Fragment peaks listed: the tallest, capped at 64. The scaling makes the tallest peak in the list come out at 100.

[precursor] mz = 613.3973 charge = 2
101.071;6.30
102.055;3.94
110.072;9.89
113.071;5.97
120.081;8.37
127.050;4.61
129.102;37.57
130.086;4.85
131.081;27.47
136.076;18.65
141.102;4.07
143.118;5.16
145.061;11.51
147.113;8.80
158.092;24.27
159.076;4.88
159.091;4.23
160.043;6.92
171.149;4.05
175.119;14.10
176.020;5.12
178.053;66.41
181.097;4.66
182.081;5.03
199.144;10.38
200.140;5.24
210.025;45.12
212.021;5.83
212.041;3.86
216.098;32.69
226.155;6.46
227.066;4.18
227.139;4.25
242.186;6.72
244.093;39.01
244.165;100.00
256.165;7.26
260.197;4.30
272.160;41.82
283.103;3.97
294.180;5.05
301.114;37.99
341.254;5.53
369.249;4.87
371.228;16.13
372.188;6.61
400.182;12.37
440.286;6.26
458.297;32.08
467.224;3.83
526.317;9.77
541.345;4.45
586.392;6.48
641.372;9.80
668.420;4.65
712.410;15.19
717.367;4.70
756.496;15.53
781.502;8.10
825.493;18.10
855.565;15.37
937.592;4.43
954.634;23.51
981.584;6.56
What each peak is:
147.113	y1 +K
260.197	y2 +I
458.297	y4 +PT
586.392	y5 +K
756.496	y7 +GL
855.565	y8 +V
954.634	y9 +V
159.076	b1 +(+57.02)-T
272.160	b2 +I
371.228	b3 +V
129.102	y1-H2O
130.086	y1-NH3
242.186	y2-H2O
440.286	y4-H2O
131.081	a1
244.165	a2
256.165	internal VVG
369.249	internal IVVG
Ranked matches:
#1 (+57.02)-TIVVGLKPTIK (80%)
#2 other (20%)

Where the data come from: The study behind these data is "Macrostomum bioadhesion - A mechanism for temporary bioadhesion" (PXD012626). Organism: Macrostomum lignano. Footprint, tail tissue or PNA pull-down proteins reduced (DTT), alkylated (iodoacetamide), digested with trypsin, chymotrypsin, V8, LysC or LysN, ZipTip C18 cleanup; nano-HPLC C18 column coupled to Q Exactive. Sample details: strain: DV1; material: adhesive footprints. The proteins underwent trypsin digestion. Which instrument and fragmentation? Q Exactive and HCD.